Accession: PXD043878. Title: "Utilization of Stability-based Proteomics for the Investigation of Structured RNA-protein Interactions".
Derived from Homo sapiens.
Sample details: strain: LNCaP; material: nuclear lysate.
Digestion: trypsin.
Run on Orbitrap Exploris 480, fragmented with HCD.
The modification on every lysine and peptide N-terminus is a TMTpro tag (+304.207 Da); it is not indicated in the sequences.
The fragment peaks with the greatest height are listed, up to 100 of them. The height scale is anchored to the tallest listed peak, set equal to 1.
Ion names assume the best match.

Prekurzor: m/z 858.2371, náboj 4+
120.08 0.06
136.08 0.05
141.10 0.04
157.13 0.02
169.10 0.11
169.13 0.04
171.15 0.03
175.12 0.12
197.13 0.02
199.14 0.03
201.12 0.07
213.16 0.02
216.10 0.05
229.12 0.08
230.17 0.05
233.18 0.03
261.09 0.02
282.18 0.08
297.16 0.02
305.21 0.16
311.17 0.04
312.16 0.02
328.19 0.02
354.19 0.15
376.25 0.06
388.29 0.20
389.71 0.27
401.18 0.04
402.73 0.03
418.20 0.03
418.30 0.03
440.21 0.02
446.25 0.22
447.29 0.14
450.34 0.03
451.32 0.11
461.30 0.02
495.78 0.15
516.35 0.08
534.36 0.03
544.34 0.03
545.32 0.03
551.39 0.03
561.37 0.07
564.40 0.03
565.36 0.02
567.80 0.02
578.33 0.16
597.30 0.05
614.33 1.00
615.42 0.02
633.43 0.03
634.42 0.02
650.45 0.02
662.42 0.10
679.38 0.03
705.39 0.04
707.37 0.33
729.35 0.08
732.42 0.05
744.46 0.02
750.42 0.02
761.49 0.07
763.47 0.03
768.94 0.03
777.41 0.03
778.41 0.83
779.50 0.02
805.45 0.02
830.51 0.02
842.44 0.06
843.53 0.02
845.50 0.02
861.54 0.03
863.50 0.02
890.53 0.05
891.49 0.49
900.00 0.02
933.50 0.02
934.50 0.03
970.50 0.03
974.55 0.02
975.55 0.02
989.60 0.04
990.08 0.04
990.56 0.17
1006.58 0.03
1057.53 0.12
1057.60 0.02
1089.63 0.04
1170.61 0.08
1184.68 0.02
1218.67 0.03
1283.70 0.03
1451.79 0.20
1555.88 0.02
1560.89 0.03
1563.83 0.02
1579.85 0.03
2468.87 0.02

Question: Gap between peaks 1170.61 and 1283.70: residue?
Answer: Difference 113.09, in line with leucine or isoleucine (L/I) (residue mass 113.08).

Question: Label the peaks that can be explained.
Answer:
175.12 y1+ +R
418.20 y3+ +NE
614.33 y5+ +PV
729.35 y6+ +D
842.44 y7+ +L
970.50 y8+ +Q
1057.53 y9+ +S
1170.61 y10+ +I
1283.70 y11+ +I
1451.79 y13+ +PA
1579.85 y14+ +Q
1006.58 y15++ +K
376.25 b1+ +A
447.29 b2+ +A
578.33 b3+ +M
707.37 b4+ +E
778.41 b5+ +A
891.49 b6+ +L
990.56 b7+ +V
1089.63 b8+ +V
1218.67 b9+ +E
990.08 b13++
401.18 y3-NH3+
597.30 y5-NH3+
679.38 a4+
750.42 a5+
863.50 a6+
141.10 internal PA-CO
169.10 internal PA
169.13 internal PV-CO
171.15 internal VV-CO
197.13 internal PV
199.14 internal VV
201.12 internal VT
213.16 internal LV
216.10 internal SQ
229.12 internal VE
261.09 internal ME
282.18 internal PAI
297.16 internal QPA
311.17 internal PVN
312.16 internal DPV
328.19 internal VVE
440.21 internal PVNE
516.35 internal TK-H2O
534.36 internal TK
561.37 internal KQ
615.42 internal VTK-H2O
633.43 internal VTK
662.42 internal TKQ
761.49 internal VTKQ
305.21 cleaved tag

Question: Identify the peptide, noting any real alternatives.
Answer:
1) AAMEALVVEVTKQPAIISQLDPVNER: almost certain, 99%

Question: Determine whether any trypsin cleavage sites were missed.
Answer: The missed-cleavage count is 1, with no cut after K12.

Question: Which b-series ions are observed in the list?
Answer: b1, b2, b3, b4, b5, b6, b7, b8, b9 and b13.

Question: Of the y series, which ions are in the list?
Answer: y1, y3, y5, y6, y7, y8, y9, y10, y11, y13, y14 and y15.

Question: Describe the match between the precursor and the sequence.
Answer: Referenced to the computed m/z of 858.2372, the error is -0.2 ppm.